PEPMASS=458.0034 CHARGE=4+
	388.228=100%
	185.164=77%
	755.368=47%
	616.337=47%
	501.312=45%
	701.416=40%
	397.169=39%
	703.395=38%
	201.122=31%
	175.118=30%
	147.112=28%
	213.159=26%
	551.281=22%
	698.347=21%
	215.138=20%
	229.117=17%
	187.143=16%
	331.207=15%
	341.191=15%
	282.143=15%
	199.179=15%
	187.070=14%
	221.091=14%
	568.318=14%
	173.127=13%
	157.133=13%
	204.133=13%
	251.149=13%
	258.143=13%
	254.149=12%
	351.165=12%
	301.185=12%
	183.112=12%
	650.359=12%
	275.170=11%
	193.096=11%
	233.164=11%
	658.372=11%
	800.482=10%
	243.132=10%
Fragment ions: 147.112: y(1); 341.191: y(3); 568.318: y(5); 204.133: y(2); 251.149: b(2)
Peptide call: HLKDDPSIEIINIHGK
Match probability: 0.90
PTMs: none; Formula: C81H133N23O25; Monoisotopic mass: 1827.9843 Da; Matched intensity: 9%; Cleavages seen: 5 of 15

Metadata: Experimental condition: organism: mouse gut microbiome with Escherichia coli spike-in; material: feces peptides spiked with E. coli peptides; treatment: 13C-labeled E. coli peptide spike-in; dose: 50 atom% 13C. Digestion of the proteins employed trypsin. The peptide ions were fragmented by HCD; the mass spectrometer was Orbitrap Fusion.